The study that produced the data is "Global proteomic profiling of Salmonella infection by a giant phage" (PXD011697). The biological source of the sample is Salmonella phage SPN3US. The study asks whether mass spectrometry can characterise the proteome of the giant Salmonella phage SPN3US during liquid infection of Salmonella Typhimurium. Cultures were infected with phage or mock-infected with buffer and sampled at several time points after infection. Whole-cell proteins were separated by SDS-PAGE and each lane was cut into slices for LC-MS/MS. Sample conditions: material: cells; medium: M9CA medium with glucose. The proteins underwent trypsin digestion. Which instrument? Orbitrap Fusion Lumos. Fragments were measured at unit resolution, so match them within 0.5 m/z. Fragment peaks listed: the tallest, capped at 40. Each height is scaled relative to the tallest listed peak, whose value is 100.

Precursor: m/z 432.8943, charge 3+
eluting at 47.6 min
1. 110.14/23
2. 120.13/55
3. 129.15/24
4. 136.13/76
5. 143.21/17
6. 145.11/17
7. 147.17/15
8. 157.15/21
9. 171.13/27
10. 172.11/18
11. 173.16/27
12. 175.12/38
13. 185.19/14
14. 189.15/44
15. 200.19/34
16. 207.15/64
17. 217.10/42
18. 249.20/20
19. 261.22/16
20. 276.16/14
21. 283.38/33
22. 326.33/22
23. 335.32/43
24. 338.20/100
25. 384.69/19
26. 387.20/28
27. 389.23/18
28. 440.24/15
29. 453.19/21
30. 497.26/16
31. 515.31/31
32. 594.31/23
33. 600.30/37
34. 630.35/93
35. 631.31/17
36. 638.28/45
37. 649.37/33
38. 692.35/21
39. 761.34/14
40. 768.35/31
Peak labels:
175.12,y1 +R
338.20,y2 +Y
453.19,y3 +D
600.30,y4 +F
143.21,b2++ +RK
497.26,b4 +PD
249.20,b4++
157.15,y1-H2O
129.15,a1
120.13,imm F
136.13,imm Y
Putative peptide: RKPDSLFDYR (confidence 65%) or RKPDSIFDYR (confidence 35%)
I/L variants: identical fragment masses.